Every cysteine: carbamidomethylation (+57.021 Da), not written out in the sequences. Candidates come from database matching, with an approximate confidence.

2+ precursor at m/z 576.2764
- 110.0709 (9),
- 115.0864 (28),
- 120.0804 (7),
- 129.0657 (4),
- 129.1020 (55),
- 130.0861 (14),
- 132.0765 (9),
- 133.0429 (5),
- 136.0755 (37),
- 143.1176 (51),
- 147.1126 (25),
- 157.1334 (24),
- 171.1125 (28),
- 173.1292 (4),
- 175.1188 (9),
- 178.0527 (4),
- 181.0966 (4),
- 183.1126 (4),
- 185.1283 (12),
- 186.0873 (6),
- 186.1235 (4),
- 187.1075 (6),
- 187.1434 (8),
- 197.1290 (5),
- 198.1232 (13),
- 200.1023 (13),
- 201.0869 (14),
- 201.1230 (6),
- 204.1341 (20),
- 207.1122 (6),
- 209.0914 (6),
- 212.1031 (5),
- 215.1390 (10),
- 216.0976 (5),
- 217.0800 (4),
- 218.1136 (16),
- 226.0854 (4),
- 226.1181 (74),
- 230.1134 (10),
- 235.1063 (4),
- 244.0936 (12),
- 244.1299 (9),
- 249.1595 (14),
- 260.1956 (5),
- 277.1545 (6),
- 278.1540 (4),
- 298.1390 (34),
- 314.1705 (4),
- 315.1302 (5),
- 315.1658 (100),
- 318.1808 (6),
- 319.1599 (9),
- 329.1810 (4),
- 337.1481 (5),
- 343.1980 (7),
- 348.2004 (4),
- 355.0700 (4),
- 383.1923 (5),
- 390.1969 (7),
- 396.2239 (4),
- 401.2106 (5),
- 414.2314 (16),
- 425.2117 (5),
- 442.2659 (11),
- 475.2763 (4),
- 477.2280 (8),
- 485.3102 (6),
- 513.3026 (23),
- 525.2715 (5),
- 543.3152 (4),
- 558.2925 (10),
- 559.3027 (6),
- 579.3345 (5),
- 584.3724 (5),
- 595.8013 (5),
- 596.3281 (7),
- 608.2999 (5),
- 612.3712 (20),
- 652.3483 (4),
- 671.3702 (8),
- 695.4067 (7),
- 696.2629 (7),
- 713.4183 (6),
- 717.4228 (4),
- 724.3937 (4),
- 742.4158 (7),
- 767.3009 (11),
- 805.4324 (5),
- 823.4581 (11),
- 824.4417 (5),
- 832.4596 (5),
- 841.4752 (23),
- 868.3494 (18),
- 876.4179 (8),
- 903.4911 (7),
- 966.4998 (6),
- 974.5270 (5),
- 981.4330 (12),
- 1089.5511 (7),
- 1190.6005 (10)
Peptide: AVLTACEEMK
Confidence in the match: probable, 90%
PTMs: only the fixed ones; Chemical formula: C47H82N12O17S2; Theoretical neutral mass: 1150.5362 Da; Share of listed intensity explained: 20%; Backbone bonds with an ion: 6 of 9; Precursor neutral mass: 1150.538 Da
Assigned peaks:
y1-H2O: 129.1020
y1-NH3: 130.0861
imm. C(cam): 133.0429
a2: 143.1176
y1: 147.1126
b2: 171.1125
y2: 278.1540
y5: 696.2629
y6: 767.3009
y7: 868.3494
y8: 981.4330

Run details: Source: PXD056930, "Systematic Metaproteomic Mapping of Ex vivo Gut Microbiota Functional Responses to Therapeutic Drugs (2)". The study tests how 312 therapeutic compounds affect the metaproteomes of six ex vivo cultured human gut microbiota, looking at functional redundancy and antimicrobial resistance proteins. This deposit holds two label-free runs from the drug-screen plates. The sample: organism: human gut metagenome; material: feces (ex vivo cultured gut microbiota). Protease for the digest: trypsin. Acquisition details: instrument Orbitrap Exploris 480, fragmentation HCD.